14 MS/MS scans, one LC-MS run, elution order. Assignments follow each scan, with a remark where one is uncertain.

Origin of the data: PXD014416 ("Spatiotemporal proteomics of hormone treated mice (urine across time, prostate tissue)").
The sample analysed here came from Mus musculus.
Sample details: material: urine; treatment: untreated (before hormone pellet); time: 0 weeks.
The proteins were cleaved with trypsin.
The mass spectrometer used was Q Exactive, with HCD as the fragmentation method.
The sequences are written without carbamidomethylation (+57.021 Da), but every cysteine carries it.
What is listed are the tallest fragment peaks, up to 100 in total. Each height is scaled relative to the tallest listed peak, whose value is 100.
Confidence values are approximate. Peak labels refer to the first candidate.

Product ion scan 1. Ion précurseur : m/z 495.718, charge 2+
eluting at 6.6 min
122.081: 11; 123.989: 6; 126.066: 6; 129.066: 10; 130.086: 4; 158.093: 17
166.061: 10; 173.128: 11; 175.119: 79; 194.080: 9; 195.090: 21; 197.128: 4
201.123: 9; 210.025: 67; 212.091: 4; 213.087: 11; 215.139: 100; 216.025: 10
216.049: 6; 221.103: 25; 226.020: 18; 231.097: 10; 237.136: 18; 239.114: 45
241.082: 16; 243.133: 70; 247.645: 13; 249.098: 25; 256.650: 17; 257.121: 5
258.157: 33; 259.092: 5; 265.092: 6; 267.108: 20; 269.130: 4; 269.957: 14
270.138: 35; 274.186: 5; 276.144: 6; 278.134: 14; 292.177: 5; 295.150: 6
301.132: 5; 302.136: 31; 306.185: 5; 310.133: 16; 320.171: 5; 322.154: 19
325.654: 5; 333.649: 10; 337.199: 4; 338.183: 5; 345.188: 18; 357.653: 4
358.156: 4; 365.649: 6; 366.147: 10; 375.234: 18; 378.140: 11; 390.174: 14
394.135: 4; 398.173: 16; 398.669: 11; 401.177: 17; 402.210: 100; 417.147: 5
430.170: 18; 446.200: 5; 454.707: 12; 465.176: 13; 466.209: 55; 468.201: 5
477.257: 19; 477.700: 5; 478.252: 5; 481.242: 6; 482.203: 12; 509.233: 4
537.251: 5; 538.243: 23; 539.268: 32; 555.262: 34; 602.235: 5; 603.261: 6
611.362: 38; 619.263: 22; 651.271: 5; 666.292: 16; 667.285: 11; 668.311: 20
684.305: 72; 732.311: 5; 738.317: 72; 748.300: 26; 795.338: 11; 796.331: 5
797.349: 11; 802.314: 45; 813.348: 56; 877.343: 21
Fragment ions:
* 175.119 = y1
* 322.154 = y2
* 466.209 = y4
* 619.263 = y5
* 310.133 = y5²⁺
* 748.300 = y6
* 877.343 = y7
* 243.133 = b2
* 158.093 = y1-NH3
* 258.157 = y2-CH4SO
* 345.188 = y3-CH4SO
* 402.210 = y4-CH4SO
* 555.262 = y5-CH4SO
* 602.235 = y5-NH3
* 278.134 = y5-CH4SO²⁺
* 301.132 = y5-H2O²⁺
* 684.305 = y6-CH4SO
* 365.649 = y6-H2O²⁺
* 366.147 = y6-NH3²⁺
* 813.348 = y7-CH4SO
* 430.170 = y7-H2O²⁺
* 651.271 = b6-H2O
* 215.139 = a2
Shortlist:
1. IEEH[Oxidation]GSM[Oxidation]R (65%)
2. something else (35%)
Measured neutral mass: 989.421 Da

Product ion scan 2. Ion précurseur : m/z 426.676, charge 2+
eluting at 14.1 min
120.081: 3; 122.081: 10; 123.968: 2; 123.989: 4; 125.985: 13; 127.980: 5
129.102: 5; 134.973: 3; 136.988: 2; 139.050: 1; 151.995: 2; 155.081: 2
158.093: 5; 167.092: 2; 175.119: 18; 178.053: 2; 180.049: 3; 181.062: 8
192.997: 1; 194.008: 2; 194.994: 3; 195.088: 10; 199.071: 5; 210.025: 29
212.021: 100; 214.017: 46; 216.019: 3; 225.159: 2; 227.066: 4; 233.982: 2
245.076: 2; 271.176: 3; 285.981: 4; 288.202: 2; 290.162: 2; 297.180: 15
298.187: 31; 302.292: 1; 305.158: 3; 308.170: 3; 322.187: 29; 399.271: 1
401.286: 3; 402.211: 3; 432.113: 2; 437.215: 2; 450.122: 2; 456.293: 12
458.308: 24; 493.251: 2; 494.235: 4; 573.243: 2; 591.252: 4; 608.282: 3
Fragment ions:
* 175.119 = y1
* 493.251 = y4
* 608.282 = y5
* 245.076 = b2
* 158.093 = y1-NH3
* 591.252 = y5-NH3
* 227.066 = b2-H2O
* 120.081 = Imm-F
Shortlist:
1. EDDGFNR (40%)
2. something else (60%)
Measured neutral mass: 851.337 Da

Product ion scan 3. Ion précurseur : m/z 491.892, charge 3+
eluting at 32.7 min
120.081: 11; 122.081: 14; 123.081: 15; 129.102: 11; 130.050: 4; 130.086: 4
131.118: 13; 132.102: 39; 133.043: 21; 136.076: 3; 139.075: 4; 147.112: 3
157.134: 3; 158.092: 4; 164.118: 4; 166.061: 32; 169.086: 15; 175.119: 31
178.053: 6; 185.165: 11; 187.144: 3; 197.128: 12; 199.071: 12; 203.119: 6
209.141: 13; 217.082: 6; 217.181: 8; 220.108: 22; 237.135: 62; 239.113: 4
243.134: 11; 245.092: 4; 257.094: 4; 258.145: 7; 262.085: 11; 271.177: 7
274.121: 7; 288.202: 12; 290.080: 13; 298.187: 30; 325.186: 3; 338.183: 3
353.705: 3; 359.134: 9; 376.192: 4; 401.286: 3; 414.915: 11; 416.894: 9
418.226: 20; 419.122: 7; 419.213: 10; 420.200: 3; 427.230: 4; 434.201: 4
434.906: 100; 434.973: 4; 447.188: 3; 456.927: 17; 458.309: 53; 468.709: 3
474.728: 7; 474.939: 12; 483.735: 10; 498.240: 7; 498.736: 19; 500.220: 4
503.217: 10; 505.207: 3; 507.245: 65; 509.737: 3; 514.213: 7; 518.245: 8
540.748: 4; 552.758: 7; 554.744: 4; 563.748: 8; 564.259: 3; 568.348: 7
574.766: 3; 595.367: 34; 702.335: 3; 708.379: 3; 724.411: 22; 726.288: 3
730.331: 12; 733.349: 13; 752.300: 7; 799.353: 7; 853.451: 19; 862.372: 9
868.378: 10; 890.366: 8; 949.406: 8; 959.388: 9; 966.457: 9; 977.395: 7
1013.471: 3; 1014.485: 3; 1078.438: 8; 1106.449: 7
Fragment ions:
* 132.102 = y1
* 237.135 = b2
* 338.183 = b3
* 708.379 = b6
* 419.213 = b7²⁺
* 966.457 = b8
* 483.735 = b8²⁺
* 563.748 = b9²⁺
* 243.134 = y2-H2O
* 474.728 = b8-H2O²⁺
* 554.744 = b9-H2O²⁺
* 209.141 = a2
* 133.043 = Imm-C(cam)
Shortlist:
1. VHTVRDEECSEL (99%)
Measured neutral mass: 1472.654 Da

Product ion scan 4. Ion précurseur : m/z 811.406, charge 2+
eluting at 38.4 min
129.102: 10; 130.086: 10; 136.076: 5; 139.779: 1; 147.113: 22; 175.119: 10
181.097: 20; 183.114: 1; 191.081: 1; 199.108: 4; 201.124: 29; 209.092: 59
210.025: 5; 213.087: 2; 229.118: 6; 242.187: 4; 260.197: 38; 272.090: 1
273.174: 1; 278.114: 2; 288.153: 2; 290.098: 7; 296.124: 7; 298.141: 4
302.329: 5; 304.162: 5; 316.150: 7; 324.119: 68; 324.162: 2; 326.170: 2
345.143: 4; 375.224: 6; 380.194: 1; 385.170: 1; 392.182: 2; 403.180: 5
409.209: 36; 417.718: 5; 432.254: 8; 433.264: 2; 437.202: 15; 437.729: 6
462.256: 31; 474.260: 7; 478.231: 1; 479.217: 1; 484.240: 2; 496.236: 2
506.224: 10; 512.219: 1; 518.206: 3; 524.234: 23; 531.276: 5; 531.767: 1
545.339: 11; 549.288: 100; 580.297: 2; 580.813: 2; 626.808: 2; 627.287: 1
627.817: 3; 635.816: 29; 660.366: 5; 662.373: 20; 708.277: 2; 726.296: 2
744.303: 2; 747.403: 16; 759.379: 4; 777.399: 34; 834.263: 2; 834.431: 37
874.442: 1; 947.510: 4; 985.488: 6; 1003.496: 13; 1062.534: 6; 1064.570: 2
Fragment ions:
* 147.113 = y1
* 260.197 = y2
* 375.224 = y3
* 462.256 = y4
* 549.288 = y5
* 662.373 = y6
* 777.399 = y7
* 437.729 = y8²⁺
* 1003.496 = y9
* 580.297 = y10²⁺
* 129.102 = y1-H2O
* 130.086 = y1-NH3
* 242.187 = y2-H2O
* 531.276 = y5-H2O
* 380.194 = y7-H2O²⁺
* 985.488 = y9-H2O
* 272.090 = internal SSD-H2O
* 288.153 = internal LSS
* 290.098 = internal SSD
* 298.141 = internal DLS-H2O
* 316.150 = internal DLS
* 326.170 = internal PDL
* 403.180 = internal DLSS
* 136.076 = Imm-Y
Shortlist:
1. ELYGREPDLSSDIK (99%)
From protein: Major urinary protein 20 (Mup20, Q5FW60)
Residues: 137-150
Protein's organism: Mus musculus
Measured neutral mass: 1620.797 Da

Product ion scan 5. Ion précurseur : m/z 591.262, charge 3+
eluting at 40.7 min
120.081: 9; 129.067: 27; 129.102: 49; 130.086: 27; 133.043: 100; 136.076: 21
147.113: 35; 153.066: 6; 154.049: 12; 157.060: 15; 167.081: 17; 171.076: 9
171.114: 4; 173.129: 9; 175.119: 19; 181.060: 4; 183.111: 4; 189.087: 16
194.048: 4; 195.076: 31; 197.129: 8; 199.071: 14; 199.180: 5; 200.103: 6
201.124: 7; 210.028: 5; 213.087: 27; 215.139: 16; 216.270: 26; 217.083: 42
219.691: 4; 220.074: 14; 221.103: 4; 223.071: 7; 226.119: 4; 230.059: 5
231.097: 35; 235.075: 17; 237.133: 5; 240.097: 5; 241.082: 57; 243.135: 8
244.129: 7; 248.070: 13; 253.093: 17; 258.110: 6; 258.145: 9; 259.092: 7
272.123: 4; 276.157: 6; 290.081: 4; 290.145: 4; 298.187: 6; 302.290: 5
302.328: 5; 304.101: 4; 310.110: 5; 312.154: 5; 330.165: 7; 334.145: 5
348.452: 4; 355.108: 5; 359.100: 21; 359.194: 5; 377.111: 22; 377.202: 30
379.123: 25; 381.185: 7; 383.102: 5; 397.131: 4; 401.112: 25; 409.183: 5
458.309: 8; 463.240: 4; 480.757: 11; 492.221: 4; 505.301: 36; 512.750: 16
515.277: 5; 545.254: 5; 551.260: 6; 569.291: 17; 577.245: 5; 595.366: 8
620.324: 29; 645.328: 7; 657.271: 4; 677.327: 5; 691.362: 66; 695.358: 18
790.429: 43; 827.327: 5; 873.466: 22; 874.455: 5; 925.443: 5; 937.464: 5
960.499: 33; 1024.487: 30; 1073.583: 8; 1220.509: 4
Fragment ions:
* 147.113 = y1
* 276.157 = y2
* 377.202 = y3
* 505.301 = y4
* 620.324 = y5
* 691.362 = y6
* 790.429 = y7
* 937.464 = y8
* 1024.487 = y9
* 512.750 = y9²⁺
* 569.291 = y10²⁺
* 677.327 = y12²⁺
* 259.092 = b2
* 129.102 = y1-H2O
* 130.086 = y1-NH3
* 258.145 = y2-H2O
* 359.194 = y3-H2O
* 873.466 = y8-CH4SO
* 960.499 = y9-CH4SO
* 1073.583 = y10-CH4SO
* 645.328 = y12-CH4SO²⁺
* 241.082 = b2-H2O
* 401.112 = b3-H2O
* 231.097 = a2
* 312.154 = internal SEL-H2O
* 330.165 = internal SEL
* 334.145 = internal SM[Oxidation]V
* 359.100 = internal ECS-H2O
* 377.111 = internal ECS
* 133.043 = Imm-C(cam)
Shortlist:
1. EECSELSM[Oxidation]VADKTEK (99%)
Measured neutral mass: 1770.764 Da

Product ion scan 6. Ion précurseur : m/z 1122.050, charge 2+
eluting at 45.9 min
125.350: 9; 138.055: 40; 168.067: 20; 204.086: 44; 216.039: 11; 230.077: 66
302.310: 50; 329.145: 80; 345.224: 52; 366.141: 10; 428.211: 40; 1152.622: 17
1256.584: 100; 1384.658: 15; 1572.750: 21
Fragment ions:
* 345.224 = y3
* 1256.584 = y11
* 1572.750 = y14
* 230.077 = b2
* 329.145 = b3
* 428.211 = b4
Shortlist:
1. DNVVIESTKPENQEAQDGLR selected as M+1 (90%)
From protein: Glycosylation-dependent cell adhesion molecule 1 (Glycam1, Q02596)
Residues: 73-92
Protein's organism: Mus musculus
Measured neutral mass: 2242.085 Da (M+1 peak)

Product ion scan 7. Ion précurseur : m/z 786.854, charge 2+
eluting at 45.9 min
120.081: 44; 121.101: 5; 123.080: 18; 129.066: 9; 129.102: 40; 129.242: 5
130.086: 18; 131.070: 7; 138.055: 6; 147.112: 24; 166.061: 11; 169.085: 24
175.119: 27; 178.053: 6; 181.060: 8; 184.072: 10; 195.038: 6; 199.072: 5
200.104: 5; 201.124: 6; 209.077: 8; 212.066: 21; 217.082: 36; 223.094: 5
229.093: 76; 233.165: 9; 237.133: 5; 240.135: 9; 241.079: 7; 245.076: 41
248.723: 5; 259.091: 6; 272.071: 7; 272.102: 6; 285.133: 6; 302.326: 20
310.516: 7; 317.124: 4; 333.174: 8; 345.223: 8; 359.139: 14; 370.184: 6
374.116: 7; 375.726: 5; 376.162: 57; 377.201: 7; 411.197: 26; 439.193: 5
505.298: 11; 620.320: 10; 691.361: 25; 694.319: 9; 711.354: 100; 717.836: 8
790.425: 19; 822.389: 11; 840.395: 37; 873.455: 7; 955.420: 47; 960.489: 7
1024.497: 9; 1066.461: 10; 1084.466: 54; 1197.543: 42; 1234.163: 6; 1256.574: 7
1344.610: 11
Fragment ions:
* 175.119 = y1
* 711.354 = y6
* 840.395 = y7
* 955.420 = y8
* 1084.466 = y9
* 1197.543 = y10
* 1344.610 = y11
* 229.093 = b2
* 376.162 = b3
* 694.319 = y6-NH3
* 822.389 = y7-H2O
* 1066.461 = y9-H2O
* 212.066 = b2-NH3
* 359.139 = b3-NH3
* 200.104 = internal AQ
* 217.082 = internal ED-CO
* 245.076 = internal ED
* 374.116 = internal EDE
* 120.081 = Imm-F
Shortlist:
1. NNFLEDEP[Oxidation]SAQHR (65%)
2. NNFLEDEPSAQH[Oxidation]R (5%)
3. something else (30%)
The fragments leave the site open.
Measured neutral mass: 1571.693 Da

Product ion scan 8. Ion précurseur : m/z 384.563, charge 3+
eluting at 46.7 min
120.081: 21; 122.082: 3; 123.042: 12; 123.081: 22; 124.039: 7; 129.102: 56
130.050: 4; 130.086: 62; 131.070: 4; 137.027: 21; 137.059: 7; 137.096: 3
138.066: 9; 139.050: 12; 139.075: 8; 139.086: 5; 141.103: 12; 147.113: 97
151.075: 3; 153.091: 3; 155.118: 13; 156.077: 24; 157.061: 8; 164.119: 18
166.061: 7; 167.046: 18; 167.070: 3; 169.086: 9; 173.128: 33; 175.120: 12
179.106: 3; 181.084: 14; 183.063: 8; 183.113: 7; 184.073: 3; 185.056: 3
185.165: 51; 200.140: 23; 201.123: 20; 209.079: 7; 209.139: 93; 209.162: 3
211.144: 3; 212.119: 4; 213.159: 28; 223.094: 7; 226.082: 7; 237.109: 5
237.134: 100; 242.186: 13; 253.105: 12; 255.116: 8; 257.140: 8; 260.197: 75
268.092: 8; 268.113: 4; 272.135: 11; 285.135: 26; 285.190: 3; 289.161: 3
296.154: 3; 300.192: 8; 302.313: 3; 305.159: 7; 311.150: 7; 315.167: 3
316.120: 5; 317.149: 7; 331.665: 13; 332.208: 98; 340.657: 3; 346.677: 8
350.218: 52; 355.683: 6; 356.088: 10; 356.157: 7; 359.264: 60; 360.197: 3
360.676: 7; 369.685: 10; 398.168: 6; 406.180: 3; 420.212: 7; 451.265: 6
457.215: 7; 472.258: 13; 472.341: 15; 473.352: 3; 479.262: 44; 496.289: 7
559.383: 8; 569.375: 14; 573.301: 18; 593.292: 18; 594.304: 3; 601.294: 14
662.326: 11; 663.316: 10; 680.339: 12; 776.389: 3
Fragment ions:
* 147.113 = y1
* 260.197 = y2
* 359.264 = y3
* 559.383 = y5
* 237.134 = b2
* 350.218 = b3
* 479.262 = b4
* 680.339 = b6
* 129.102 = y1-H2O
* 130.086 = y1-NH3
* 242.186 = y2-H2O
* 332.208 = b3-H2O
* 662.326 = b6-H2O
* 663.316 = b6-NH3
* 331.665 = b6-H2O²⁺
* 776.389 = b7-NH3
* 209.139 = a2
* 451.265 = a4
* 173.128 = internal SL-CO
* 183.113 = internal SL-H2O
* 185.165 = internal VL-CO
* 201.123 = internal SL
* 213.159 = internal VL
* 300.192 = internal SLV
* 315.167 = internal NSL
Shortlist:
1. HVLENSLVLK (99%)
Measured neutral mass: 1150.667 Da

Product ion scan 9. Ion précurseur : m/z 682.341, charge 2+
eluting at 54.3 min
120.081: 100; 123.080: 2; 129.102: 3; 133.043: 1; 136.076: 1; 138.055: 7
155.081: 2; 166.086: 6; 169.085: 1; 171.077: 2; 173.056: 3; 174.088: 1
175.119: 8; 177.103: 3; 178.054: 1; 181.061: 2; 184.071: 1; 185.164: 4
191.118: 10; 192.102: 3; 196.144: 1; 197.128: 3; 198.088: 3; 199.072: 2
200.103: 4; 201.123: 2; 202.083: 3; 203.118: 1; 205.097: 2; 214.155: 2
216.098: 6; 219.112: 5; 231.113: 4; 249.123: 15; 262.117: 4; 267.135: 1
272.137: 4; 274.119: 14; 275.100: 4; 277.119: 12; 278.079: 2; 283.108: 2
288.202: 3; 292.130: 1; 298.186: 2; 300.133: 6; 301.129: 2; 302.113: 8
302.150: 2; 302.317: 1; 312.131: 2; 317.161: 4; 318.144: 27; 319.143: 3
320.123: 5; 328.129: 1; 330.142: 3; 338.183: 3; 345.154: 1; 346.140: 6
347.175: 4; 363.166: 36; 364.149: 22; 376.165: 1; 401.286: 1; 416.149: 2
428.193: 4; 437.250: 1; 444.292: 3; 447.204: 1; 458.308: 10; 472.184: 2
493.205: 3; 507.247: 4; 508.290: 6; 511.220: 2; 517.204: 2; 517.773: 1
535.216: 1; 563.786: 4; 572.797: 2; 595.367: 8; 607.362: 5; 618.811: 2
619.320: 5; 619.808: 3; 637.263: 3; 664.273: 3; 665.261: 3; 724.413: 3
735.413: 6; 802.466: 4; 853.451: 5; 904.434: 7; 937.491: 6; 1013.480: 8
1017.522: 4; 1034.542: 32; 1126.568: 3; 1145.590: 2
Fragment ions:
* 175.119 = y1
* 338.183 = y2
* 437.250 = y3
* 508.290 = y4
* 607.362 = y5
* 735.413 = y6
* 937.491 = y7
* 1034.542 = y8
* 517.773 = y8²⁺
* 202.083 = b2
* 330.142 = b3
* 1017.522 = y8-NH3
* 184.071 = b2-H2O
* 312.131 = b3-H2O
* 174.088 = a2
* 302.150 = a3
* 136.076 = Imm-Y
Shortlist:
1. NSQPW[Oxidation]QVAVYR (75%)
2. something else (25%)
Measured neutral mass: 1362.667 Da

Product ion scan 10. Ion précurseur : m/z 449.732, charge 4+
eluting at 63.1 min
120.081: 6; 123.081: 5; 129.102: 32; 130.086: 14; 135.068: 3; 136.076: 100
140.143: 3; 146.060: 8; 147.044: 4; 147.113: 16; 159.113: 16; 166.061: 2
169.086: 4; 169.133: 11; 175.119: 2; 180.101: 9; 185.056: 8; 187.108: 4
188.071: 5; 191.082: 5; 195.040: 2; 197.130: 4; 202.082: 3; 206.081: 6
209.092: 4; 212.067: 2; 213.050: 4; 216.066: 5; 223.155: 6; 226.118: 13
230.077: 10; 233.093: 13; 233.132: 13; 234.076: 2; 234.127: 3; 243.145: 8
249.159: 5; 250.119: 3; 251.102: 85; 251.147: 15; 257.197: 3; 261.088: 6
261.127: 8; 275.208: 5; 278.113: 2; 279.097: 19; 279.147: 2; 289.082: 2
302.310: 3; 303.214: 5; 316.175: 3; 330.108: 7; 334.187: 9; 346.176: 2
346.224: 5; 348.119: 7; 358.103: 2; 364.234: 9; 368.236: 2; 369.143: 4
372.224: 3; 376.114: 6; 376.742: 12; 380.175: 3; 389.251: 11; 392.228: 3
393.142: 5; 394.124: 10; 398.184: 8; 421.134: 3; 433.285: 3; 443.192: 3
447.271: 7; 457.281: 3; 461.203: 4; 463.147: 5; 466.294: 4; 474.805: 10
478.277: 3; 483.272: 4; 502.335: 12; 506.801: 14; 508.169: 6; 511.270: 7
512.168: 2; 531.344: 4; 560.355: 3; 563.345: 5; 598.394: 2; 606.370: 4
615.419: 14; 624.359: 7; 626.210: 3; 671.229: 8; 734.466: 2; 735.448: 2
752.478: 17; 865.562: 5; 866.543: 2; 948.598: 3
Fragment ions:
* 147.113 = y1
* 275.208 = y2
* 389.251 = y3
* 502.335 = y4
* 615.419 = y5
* 752.478 = y6
* 376.742 = y6²⁺
* 865.562 = y7
* 433.285 = y7²⁺
* 506.801 = y8²⁺
* 563.345 = y9²⁺
* 279.097 = b2
* 394.124 = b3
* 508.169 = b4
* 671.229 = b5
* 129.102 = y1-H2O
* 130.086 = y1-NH3
* 257.197 = y2-H2O
* 372.224 = y3-NH3
* 598.394 = y5-NH3
* 735.448 = y6-NH3
* 948.598 = y8-CH4SO
* 474.805 = y8-CH4SO²⁺
* 531.344 = y9-CH4SO²⁺
* 261.088 = b2-H2O
* 376.114 = b3-H2O
* 251.102 = a2
* 202.082 = internal DN-CO
* 230.077 = internal DN
* 233.132 = internal IM[Oxidation]-CO
* 243.145 = internal NK
* 250.119 = internal NY-CO
* 261.127 = internal IM[Oxidation]
* 278.113 = internal NY
* 364.234 = internal IHL
* 393.142 = internal YDN
* 398.184 = internal M[Oxidation]IH
* 478.277 = internal HLIN
* 511.270 = internal IM[Oxidation]IH
* 136.076 = Imm-Y
Shortlist:
1. DYDNYIM[Oxidation]IHLINKK (99%)
Measured neutral mass: 1794.899 Da

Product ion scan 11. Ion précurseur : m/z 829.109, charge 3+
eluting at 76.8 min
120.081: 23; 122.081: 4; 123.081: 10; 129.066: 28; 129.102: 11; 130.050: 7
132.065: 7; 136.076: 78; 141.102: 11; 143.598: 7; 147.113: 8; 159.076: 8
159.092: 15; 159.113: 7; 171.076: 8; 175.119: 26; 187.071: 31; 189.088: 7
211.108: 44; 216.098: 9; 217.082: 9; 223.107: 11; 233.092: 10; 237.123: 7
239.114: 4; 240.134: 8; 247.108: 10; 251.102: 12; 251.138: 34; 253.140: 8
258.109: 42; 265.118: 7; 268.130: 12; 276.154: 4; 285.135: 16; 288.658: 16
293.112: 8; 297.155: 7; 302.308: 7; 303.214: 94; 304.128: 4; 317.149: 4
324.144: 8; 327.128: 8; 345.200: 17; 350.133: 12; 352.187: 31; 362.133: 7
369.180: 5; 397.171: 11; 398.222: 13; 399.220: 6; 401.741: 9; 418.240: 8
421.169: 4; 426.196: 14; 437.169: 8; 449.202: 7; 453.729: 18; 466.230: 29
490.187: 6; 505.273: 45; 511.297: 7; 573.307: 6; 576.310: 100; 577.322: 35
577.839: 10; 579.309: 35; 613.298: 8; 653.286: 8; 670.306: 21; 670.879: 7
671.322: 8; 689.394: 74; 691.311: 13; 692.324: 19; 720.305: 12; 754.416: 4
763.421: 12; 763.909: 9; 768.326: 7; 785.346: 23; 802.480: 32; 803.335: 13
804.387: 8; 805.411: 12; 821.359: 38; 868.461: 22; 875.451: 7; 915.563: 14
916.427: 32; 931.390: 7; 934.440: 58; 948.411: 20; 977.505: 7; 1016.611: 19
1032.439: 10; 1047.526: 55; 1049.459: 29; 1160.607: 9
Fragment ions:
* 175.119 = y1
* 303.214 = y2
* 418.240 = y3
* 505.273 = y4
* 253.140 = y4²⁺
* 576.310 = y5
* 288.658 = y5²⁺
* 689.394 = y6
* 345.200 = y6²⁺
* 802.480 = y7
* 401.741 = y7²⁺
* 915.563 = y8
* 1016.611 = y9
* 143.598 = y2-NH3²⁺
* 868.461 = y15-NH3²⁺
* 120.081 = Imm-F
* 159.092 = Imm-W
Shortlist:
1. NFNVQKINGEWHTIILASDKR selected as M+2 (25%)
2. NFNVEKINGEWHTIILASDKR selected as M+1 (20%)
3. N[Deamidated]FNVQKINGEWHTIILASDKR selected as M+1 (20%)
4. NFNVQKIN[Deamidated]GEWHTIILASDKR selected as M+1 (20%)
5. something else (15%)
Measured neutral mass: 2484.305 Da (M+2 peak)

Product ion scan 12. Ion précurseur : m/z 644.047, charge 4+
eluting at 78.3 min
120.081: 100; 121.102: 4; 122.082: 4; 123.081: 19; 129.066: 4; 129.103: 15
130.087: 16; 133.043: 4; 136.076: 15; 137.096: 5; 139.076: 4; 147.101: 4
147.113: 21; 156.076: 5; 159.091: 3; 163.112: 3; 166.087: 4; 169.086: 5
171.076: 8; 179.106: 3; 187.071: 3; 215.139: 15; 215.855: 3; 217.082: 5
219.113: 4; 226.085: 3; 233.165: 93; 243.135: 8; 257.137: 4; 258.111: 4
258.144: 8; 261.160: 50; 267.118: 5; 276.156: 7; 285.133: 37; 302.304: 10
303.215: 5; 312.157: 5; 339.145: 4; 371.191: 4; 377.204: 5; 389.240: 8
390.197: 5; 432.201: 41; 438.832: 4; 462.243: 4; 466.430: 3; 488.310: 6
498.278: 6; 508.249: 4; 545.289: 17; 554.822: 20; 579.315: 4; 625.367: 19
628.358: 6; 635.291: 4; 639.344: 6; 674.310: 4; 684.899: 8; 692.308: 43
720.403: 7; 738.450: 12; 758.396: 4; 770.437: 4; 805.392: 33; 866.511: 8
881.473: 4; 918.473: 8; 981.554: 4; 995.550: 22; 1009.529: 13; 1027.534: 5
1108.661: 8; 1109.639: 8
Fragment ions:
* 147.113 = y1
* 276.156 = y2
* 377.204 = y3
* 635.291 = y5
* 692.308 = y6
* 805.392 = y7
* 918.473 = y8
* 285.133 = b2
* 432.201 = b3
* 545.289 = b4
* 758.396 = b6
* 129.103 = y1-H2O
* 130.087 = y1-NH3
* 258.144 = y2-H2O
* 674.310 = y6-H2O
* 371.191 = b6-NH3²⁺
* 257.137 = a2
* 187.071 = internal GE
* 215.139 = internal TL
* 233.165 = internal FI-CO
* 261.160 = internal FI
* 120.081 = Imm-F
* 133.043 = Imm-C(cam)
Shortlist:
1. FHFIVNEECTEM[Oxidation]TLIGEETEK selected as M+1 (99%)
From protein: Major urinary protein 21 (Mup21, Q80YX8)
Residues: 75-95
Protein's organism: Mus musculus
Measured neutral mass: 2572.159 Da (M+1 peak)

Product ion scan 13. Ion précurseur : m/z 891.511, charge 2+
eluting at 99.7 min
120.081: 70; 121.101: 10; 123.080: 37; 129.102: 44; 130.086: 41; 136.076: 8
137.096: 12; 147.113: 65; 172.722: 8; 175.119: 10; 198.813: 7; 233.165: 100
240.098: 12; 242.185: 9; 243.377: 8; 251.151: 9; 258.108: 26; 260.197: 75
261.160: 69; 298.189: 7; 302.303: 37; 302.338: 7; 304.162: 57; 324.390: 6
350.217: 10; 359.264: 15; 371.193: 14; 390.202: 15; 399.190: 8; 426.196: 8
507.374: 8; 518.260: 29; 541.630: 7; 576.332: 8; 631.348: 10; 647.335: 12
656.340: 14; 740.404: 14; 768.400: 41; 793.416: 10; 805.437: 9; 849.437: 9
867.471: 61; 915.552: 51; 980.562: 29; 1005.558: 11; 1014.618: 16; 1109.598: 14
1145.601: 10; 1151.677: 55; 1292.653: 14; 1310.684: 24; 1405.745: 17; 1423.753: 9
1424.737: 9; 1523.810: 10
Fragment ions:
* 147.113 = y1
* 260.197 = y2
* 359.264 = y3
* 915.552 = y8
* 1014.618 = y9
* 1151.677 = y10
* 261.160 = b2
* 390.202 = b3
* 518.260 = b4
* 631.348 = b5
* 768.400 = b6
* 867.471 = b7
* 980.562 = b8
* 1109.598 = b9
* 1310.684 = b11
* 1423.753 = b12
* 129.102 = y1-H2O
* 130.086 = y1-NH3
* 242.185 = y2-H2O
* 1292.653 = b11-H2O
* 1405.745 = b12-H2O
* 233.165 = a2
* 740.404 = a6
* 240.098 = internal EQ-H2O
* 251.151 = internal IH
* 258.108 = internal EQ
* 350.217 = internal IHV
* 371.193 = internal LEQ
* 120.081 = Imm-F
Shortlist:
1. FLEQIHVLENSLVLK (99%)
Measured neutral mass: 1781.007 Da

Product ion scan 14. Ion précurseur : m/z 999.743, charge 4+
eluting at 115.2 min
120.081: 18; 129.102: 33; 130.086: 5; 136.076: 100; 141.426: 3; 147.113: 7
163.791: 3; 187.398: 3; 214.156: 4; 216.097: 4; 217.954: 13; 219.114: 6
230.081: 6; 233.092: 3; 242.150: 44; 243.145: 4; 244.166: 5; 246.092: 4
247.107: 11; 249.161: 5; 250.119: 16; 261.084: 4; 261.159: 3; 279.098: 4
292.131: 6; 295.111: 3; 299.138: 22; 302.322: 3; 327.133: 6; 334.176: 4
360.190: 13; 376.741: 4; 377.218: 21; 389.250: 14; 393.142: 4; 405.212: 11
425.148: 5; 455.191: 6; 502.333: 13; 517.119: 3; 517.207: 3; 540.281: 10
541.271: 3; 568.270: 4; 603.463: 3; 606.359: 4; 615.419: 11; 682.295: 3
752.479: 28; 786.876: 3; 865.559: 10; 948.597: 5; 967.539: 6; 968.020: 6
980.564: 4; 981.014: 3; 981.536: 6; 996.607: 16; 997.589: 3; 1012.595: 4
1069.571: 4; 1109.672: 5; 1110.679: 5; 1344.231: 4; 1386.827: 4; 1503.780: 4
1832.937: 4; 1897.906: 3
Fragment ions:
* 147.113 = y1
* 389.250 = y3
* 502.333 = y4
* 615.419 = y5
* 752.479 = y6
* 376.741 = y6²⁺
* 865.559 = y7
* 1012.595 = y8
* 1069.571 = y17²⁺
* 242.150 = b3
* 405.212 = b4
* 568.270 = b5
* 129.102 = y1-H2O
* 130.086 = y1-NH3
* 948.597 = y8-CH4SO
* 214.156 = a3
* 377.218 = a4
* 540.281 = a5
* 216.097 = internal NT
* 243.145 = internal NK
* 246.092 = internal MN
* 279.098 = internal YD
* 295.111 = internal YM
* 299.138 = internal YY-CO
* 327.133 = internal YY
* 334.176 = internal GIY
* 393.142 = internal NYD
* 120.081 = Imm-F
* 136.076 = Imm-Y
Shortlist:
1. AGIYYMNYDGFNTFSILKTDYDNYIM[Oxidation]IHLINKK selected as M+1 (55%)
2. AGIYYM[Oxidation]NYDGFNTFSILKTDYDNYIMIHLINKK selected as M+1 (35%)
3. something else (10%)
The fragments leave the site open.
From protein: Major urinary protein 3 (Mup3, P04939)
Residues: 99-131
Protein's organism: Mus musculus
Measured neutral mass: 3994.943 Da (M+1 peak)